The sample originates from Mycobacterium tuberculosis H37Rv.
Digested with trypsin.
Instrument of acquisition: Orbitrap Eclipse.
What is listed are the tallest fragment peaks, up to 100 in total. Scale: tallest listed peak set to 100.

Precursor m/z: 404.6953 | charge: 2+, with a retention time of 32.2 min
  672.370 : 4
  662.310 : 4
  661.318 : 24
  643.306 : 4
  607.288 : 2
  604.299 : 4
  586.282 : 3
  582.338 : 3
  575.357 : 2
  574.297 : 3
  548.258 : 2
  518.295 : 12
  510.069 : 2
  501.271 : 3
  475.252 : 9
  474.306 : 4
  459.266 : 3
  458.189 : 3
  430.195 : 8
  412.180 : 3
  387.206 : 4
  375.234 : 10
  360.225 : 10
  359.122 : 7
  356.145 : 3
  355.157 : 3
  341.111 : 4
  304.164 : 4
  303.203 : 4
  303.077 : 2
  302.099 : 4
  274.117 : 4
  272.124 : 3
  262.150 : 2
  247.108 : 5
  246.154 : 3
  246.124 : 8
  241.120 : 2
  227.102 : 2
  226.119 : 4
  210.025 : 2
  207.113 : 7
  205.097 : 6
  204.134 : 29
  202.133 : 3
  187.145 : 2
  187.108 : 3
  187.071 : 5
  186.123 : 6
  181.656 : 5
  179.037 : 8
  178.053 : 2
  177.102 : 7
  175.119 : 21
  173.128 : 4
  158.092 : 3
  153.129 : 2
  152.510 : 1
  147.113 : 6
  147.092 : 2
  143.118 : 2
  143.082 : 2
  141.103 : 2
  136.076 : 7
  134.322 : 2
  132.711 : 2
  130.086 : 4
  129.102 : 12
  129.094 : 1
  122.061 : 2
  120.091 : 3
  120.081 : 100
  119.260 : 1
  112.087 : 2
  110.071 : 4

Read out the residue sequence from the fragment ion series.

The precursor appears at m/z 404.6953 with charge 2+; its neutral mass is 807.376 Da.

Series: y; read from: C-terminus; start: water plus a proton (19.018):
y1 147.113: +128.095 = K
y2 204.134: +57.021 = G
y3 303.203: +99.069 = V
y4 360.225: +57.022 = G
y5 475.252: +115.027 = D
y6 604.299: +129.047 = E
y7 661.318: +57.019 = G
Going from the last y ion to the whole peptide (MH+): 147.07 = F

The peptide FGEDGVGK is the match, with a theoretical mass of 807.376 Da.

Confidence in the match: 0.99
What each peak is: {"immonium F": 120.08, "y1-H2O": 129.10, "y1-NH3": 130.09, "y1": 147.11, "a2": 177.10, "y2-H2O": 186.12, "internal GE": 187.07, "y2-NH3": 187.11, "y2": 204.13, "b2": 205.10, "internal DGV": 272.12, "internal GED": 302.10, "y3": 303.20, "internal GEDG": 359.12, "y4": 360.23, "y5": 475.25, "y6-H2O": 586.28, "y6": 604.30, "y7-H2O": 643.31, "y7": 661.32}